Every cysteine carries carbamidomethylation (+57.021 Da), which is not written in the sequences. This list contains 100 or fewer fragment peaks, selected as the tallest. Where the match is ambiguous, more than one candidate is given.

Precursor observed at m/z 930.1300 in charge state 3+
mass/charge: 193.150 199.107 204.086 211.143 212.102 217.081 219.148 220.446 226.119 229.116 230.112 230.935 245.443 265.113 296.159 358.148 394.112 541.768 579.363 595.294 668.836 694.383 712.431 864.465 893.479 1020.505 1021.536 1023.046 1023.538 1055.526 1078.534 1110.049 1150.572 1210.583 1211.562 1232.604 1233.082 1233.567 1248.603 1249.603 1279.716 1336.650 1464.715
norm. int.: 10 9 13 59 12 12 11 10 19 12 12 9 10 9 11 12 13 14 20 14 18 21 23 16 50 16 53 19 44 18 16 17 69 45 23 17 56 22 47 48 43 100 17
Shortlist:
#1 LPLPQEAGGMSELQWEQAQDYLKR as its M+1 isotope, probability 0.75
#2 LPLPQ(deam)EAGGMSELQWEQAQDYLKR, probability 0.15
Source protein: Matrilysin (MMP7, P09237)
Protein's organism: Homo sapiens
What each peak is under the best match:
ion	m/z
y4	579.36
y5	694.38
y7	893.48
y8	1021.54
y9	1150.57
y10	1336.65
y10^2+	668.84
y11	1464.72
y21^2+	1232.60
b2	211.14
b12	1210.58
internal SE	217.08
internal PQ	226.12

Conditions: Organism: Homo sapiens. Conditions of this sample: material: urine; method: MStern blot, Q Exactive, 75 min gradient, DDA. Fragmented using HCD.